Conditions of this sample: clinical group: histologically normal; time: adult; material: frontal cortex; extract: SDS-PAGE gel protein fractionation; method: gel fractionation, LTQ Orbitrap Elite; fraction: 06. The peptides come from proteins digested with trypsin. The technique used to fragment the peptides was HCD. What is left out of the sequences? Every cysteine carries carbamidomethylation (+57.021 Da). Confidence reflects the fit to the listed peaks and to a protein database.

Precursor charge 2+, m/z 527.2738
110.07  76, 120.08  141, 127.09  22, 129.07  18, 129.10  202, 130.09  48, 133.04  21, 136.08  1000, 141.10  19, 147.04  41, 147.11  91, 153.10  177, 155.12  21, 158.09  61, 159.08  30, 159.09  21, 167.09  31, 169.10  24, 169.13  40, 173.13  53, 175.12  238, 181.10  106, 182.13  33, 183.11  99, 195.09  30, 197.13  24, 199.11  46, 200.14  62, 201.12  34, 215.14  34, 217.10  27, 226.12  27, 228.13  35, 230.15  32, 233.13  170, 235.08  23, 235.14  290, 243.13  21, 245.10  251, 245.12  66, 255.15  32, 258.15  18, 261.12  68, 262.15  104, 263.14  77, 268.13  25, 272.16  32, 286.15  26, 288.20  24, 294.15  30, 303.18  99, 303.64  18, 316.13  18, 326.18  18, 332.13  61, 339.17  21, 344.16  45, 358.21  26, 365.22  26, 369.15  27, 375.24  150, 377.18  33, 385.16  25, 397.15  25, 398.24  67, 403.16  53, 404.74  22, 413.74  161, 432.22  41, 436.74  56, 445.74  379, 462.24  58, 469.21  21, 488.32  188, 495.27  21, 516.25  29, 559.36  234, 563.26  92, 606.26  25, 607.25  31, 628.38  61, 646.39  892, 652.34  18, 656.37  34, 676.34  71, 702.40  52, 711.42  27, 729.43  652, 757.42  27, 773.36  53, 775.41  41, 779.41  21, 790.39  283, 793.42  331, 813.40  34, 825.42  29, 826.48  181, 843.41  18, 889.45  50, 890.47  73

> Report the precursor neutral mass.
A neutral mass of 1052.533 Da follows from (m/z − 1.00728) × 2.

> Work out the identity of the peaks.
  175.12 y1
  262.15 y2
  375.24 y3
  488.32 y4
  559.36 y5
  646.39 y6
  793.42 y7
  890.47 y8
  445.74 y8^2+
  261.12 b2
  158.09 y1-NH3
  245.12 y2-NH3
  358.21 y3-NH3
  628.38 y6-H2O
  729.43 y7-CH4SO
  775.41 y7-H2O
  826.48 y8-CH4SO
  413.74 y8-CH4SO^2+
  436.74 y8-H2O^2+
  344.16 b3-CH4SO
  233.13 a2
  495.27 precursor-CH4SO^2+
  159.08 internal SA
  173.13 internal LS-CO
  183.11 internal LS-H2O
  201.12 internal LS
  217.10 internal PM[Oxidation]-CO
  235.08 internal M[Oxidation]S
  245.10 internal PM[Oxidation]
  272.16 internal SAL
  332.13 internal PM[Oxidation]S
  403.16 internal PM[Oxidation]SA
  516.25 internal PM[Oxidation]SAL
  136.08 immonium Y

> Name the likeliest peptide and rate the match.
YPM[Oxidation]SALLSR
Certainty: 0.99

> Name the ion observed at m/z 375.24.
That peak, m/z 375.24, is y3: the last 3 residues (LSR), charge 1+.

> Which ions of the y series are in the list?
y1, y2, y3, y4, y5, y6, y7 and y8.

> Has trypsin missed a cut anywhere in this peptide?
No site was missed.